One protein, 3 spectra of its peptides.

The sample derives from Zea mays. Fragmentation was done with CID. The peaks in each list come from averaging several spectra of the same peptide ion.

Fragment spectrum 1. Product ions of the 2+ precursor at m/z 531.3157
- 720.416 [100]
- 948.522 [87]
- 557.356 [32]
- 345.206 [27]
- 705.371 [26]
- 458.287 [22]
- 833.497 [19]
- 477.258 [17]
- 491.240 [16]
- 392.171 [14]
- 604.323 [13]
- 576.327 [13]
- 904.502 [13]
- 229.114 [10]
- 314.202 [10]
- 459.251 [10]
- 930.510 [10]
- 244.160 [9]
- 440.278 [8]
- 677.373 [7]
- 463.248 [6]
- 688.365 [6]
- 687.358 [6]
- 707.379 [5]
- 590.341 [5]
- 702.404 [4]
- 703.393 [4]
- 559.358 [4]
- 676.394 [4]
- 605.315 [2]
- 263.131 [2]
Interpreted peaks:
244.160,y2
345.206,y3
458.287,y4
557.356,y5
720.416,y6
833.497,y7
948.522,y8
229.114,b2
604.323,b5
440.278,y4-H2O
702.404,y6-H2O
703.393,y6-NH3
930.510,y8-H2O
314.202,a3
576.327,a5
263.131,YV internal
392.171,N[+0.9840]LY internal
477.258,YVLT internal
491.240,N[+0.9840]LYV internal
Top hit: LN[+0.9840]LYVLTPK
Certainty: 99%
Runners-up: nothing close

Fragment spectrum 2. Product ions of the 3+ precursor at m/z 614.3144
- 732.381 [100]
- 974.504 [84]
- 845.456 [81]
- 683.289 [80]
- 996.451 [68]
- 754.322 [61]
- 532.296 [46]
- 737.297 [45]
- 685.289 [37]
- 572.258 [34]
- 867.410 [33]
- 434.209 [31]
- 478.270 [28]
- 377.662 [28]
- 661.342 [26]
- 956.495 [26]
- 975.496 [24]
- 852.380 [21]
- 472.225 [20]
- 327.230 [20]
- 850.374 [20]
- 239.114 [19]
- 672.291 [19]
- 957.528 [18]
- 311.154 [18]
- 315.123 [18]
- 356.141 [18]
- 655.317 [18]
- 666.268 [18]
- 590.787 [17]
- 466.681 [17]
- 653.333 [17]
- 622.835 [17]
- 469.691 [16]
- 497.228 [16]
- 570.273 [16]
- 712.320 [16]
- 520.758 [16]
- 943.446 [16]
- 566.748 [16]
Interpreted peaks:
532.296,y5
661.342,y6
732.381,y7
845.456,y8
974.504,y9
356.141,b3
683.289,b6
754.322,b7
867.410,b8
996.451,b9
956.495,y9-H2O
666.268,b6-NH3
737.297,b7-NH3
850.374,b8-NH3
315.123,EAN internal
975.496,y9 iso1
Top hit: PEEAQQALEIAEANLSK
Certainty: 99%
Runners-up: nothing close

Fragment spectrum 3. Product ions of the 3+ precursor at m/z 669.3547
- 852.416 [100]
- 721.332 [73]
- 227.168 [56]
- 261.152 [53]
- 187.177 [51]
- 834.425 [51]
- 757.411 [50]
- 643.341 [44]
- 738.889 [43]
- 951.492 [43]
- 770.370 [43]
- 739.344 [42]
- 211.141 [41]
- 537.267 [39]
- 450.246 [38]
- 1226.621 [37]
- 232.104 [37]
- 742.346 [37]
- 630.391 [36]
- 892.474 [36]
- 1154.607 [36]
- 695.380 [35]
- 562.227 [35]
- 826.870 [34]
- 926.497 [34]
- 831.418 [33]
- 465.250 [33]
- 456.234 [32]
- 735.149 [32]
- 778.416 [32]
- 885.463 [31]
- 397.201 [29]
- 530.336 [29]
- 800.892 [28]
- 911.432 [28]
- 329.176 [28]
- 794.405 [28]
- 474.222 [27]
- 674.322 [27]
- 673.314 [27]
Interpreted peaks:
450.246,y4
537.267,y5
739.344,y6
852.416,y7
951.492,y8
227.168,b2
456.234,b4
770.370,b6
1154.607,b10
721.332,y6-H2O
834.425,y7-H2O
Top hit: LLNDQWLTAVLW[+15.9949]SGFAR
Certainty: 99%
Runners-up: nothing close

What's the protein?
ATP synthase epsilon chain, chloroplastic (atpE, P00835).

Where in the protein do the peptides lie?
LNLYVLTPK (3-11), LLNDQWLTAVLWSGFAR (53-69), PEEAQQALEIAEANLSK (90-106).

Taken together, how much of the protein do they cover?
43 of the 137 residues, or 31%.